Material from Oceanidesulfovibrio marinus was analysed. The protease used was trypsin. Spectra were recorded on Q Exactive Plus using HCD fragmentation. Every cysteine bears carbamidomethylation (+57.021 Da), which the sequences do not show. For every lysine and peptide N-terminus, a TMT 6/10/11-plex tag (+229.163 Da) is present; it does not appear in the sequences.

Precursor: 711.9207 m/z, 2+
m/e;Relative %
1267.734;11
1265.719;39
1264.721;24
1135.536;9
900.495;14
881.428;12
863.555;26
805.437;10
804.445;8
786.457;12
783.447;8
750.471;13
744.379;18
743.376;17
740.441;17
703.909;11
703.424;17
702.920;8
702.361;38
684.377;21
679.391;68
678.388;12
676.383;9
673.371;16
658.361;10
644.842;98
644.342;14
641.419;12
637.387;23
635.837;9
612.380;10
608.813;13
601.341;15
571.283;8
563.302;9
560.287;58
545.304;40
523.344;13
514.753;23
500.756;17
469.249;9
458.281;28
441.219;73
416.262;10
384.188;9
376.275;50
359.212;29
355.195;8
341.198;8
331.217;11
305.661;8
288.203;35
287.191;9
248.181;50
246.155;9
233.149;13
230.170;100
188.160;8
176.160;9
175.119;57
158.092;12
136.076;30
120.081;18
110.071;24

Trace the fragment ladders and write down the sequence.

The precursor m/z of 711.9207 at charge 2+ translates to a neutral mass of 1421.827 Da.

The y ladder begins at 19.018 (water plus a proton) and is read from the C-terminus:
y1 376.275: +357.257 = K(+229.16)
y2 523.344: +147.069 = F
y3 637.387: +114.043 = N
y4 750.471: +113.084 = L/I
y5 863.555: +113.084 = L/I
What is left from the last y ion to MH+: 559.28 = a gap that this step does not resolve

b ions, from the N-terminus, starting at a proton (1.007):
b1 287.191: +286.184 = G with the terminal +229.16
b 560.287: +273.096 = a gap consistent with C(+57.02) + L/I, or S + W
b 673.371: +113.084 = L/I
b 786.457: +113.086 = L/I
b 900.495: +114.038 = N
The last b ion falls 504.33 short of MH+ minus water, which corresponds to a gap consistent with F + K(+229.16)

What the steps support is G(273.096 Da)LLNFK; they leave the rest open. L is written for L/I.

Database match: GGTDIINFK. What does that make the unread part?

273.096 = GTD (calculated 273.096)
Its calculated mass is 1421.828 Da, and the precursor gives 1421.827.

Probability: 99%
Marked peaks:
376.275,y1+
523.344,y2+
637.387,y3+
750.471,y4+
863.555,y5+
287.191,b1+
560.287,b4+
673.371,b5+
786.457,b6+
900.495,b7+
702.920,precursor-H2O++
120.081,immonium F
230.170,whole tag
Probably co-isolated: EVPEVDDNTVQIM[+15.9949]GIAR (3+), giving y1+ 175.119, y2+ 246.155, y4+ 416.262, b2+ 458.281, y6+ 676.383, b4+ 684.377, b5+ 783.447, y7+ 804.445